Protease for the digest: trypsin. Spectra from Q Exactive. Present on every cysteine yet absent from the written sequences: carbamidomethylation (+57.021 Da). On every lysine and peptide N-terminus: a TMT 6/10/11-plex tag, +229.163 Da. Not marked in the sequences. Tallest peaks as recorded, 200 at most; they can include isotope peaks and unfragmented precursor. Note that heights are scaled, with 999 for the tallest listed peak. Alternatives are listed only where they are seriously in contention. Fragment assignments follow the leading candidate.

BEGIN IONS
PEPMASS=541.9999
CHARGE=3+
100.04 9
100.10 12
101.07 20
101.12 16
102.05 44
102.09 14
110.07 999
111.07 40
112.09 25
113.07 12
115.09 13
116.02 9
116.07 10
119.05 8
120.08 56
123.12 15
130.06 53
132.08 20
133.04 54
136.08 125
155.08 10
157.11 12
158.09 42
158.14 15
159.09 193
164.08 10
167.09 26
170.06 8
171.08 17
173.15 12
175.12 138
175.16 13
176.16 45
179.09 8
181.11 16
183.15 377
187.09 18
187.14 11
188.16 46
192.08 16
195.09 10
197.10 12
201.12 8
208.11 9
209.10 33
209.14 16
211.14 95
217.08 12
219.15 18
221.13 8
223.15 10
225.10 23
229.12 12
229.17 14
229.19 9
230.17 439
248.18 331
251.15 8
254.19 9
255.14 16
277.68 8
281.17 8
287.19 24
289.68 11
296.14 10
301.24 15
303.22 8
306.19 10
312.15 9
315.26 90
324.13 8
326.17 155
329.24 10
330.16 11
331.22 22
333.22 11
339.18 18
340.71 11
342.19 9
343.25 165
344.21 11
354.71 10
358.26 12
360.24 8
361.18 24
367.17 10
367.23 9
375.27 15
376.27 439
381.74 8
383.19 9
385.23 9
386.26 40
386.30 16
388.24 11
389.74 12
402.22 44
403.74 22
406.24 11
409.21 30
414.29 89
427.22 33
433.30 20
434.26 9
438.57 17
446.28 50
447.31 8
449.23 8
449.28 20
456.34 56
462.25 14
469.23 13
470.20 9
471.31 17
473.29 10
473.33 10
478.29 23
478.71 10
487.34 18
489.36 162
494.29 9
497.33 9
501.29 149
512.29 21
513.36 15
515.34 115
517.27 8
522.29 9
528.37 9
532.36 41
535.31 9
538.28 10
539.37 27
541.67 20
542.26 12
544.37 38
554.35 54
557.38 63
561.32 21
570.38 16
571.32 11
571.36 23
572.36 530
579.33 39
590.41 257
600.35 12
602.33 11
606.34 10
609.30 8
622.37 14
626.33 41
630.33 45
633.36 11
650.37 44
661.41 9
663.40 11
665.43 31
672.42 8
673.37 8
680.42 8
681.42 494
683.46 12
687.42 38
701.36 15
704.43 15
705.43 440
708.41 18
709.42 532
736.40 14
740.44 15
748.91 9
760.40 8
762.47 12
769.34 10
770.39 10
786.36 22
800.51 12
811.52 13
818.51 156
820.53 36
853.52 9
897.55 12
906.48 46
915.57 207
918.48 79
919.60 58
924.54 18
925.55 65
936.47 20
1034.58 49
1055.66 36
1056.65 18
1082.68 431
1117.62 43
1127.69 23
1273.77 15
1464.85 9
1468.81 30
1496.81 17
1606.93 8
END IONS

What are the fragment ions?
ion	m/z
immonium H	110.07
immonium H 13C	111.07
internal-GH-CO	167.09
internal-PL-CO	183.15
internal-GH	195.09
internal-LD-CO	201.12
internal-PL	211.14
internal-DT	217.08
internal-LD	229.12
intact tag	230.17
y3-NH3++	287.19
internal-TGH	296.14
internal-LDT-H2O	312.15
a1	315.26
internal-PLD	326.17
internal-LDT	330.16
b1	343.25
y4-H2O++	344.21
y1-H2O	358.26
internal-ATGH	367.17
y1	376.27
a2	386.30
b6++	403.74
b2	414.29
internal-PLDT	427.22
y6-H2O++	449.28
a3	487.34
y2	489.36
b3-H2O	497.33
b3	515.34
a4	544.37
b4-H2O	554.35
b4	572.36
y3	590.41
a5	681.42
y4-H2O	687.42
y4	705.43
b5	709.42
y5-H2O	800.51
y5	818.51
y6-H2O	897.55
y6	915.57
b8	1034.58
b9-H2O	1117.62

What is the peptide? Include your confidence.
IATGHPLDTIK
Match probability: 99%
Other contenders: -

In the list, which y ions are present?
y1, y2, y3, y4, y5 and y6.

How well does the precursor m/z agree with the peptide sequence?
Error +1.1 ppm vs. calculated m/z 541.9993.

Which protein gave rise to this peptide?
Mitochondrial carnitine/acylcarnitine carrier protein (NEMVEDRAFT_v1g242628, A7S3K4), residues 41 to 51.

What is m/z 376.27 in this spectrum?
You are looking at y1 at m/z 376.27, which corresponds to the last residue (K), charge 1+.